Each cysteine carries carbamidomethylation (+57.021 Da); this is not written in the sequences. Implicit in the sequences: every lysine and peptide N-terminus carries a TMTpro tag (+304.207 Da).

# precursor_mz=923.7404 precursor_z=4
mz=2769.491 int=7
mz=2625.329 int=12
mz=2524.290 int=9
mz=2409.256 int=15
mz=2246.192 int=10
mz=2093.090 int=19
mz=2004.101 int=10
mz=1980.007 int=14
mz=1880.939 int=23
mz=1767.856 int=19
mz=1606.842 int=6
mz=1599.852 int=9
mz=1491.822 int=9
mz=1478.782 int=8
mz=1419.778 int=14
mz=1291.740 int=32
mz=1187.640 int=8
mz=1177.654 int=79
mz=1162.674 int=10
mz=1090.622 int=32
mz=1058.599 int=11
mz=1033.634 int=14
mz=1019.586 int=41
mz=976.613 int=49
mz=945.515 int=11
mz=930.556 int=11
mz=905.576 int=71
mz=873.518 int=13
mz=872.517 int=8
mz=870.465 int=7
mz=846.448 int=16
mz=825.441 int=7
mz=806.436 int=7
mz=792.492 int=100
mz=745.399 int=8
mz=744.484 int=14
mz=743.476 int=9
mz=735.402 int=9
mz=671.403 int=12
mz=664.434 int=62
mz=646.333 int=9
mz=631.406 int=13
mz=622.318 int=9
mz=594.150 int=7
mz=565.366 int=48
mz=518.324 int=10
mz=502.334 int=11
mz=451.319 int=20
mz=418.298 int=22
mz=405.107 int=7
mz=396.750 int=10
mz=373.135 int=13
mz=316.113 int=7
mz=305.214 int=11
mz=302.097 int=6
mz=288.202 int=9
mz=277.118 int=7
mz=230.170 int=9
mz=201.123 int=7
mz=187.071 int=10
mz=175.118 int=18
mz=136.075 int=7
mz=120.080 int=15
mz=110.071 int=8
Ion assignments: nothing assigned
Candidate: none found
Observed mass: 3690.932 Da

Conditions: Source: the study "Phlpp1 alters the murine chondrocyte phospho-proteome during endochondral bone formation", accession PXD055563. organism=Mus musculus. The sample: material: chondrocytes; extract: total protein (unenriched); fraction: 12. Digest: trypsin. The mass spectrometer was Orbitrap Fusion Lumos.